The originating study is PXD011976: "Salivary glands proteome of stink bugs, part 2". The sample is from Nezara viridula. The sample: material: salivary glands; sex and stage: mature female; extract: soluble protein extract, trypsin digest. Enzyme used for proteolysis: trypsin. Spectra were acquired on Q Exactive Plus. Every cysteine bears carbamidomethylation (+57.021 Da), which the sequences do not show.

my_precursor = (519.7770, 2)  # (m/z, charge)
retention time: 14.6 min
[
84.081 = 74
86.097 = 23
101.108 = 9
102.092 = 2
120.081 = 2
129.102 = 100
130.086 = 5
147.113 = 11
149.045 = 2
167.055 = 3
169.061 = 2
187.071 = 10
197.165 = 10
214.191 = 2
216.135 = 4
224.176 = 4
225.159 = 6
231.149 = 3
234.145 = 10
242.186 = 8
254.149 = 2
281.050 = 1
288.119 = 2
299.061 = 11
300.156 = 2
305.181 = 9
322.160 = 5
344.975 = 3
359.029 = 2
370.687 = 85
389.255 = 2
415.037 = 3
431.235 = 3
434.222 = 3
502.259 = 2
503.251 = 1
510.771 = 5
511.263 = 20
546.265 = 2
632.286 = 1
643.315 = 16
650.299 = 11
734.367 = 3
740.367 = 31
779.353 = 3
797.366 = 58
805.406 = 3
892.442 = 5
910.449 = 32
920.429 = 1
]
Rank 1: KLFESEASK
Certainty: firm
Modifications: none
Calculated mass: 1037.5393 Da
Mass error: +0.1 ppm
Matched intensity: 67%
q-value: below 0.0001
Protein match: Neuropeptide (NEZAVI_LOCUS15864, A0A9P0HV58)
Protein positions: 193-201
Organism: Nezara viridula
Measured neutral mass: 1037.539 Da
Residues the ladder does not order: E4-S5
Peak assignments:
* 129.102 = y1-H2O
* 84.081 = immonium K-NH3
* 797.366 = y7
* 910.449 = y8
* 86.097 = immonium L/I
* 511.263 = p-NH3(2+)
* 147.113 = y1
* 650.299 = y6
* 234.145 = y2
* 101.108 = a1
* 305.181 = y3
* 242.186 = b2
* 225.159 = b2-NH3
* 130.086 = y1-NH3
* 510.771 = p-H2O(2+)
* 892.442 = b8
* 224.176 = b2-H2O
* 216.135 = y2-H2O
* 805.406 = b7
* 779.353 = y7-H2O
* 734.367 = b6
* 434.222 = y4
* 389.255 = b3
* 214.191 = a2
* 120.081 = immonium F
* 288.119 = internal SEA
* 632.286 = y6-H2O
Further peaks fit a co-eluting peptide: EGIPPDQQR/2 at m/z 520.26, with b2 187.071, b3 300.156, y3 431.235, y4 546.265, y5 643.315, y6 740.367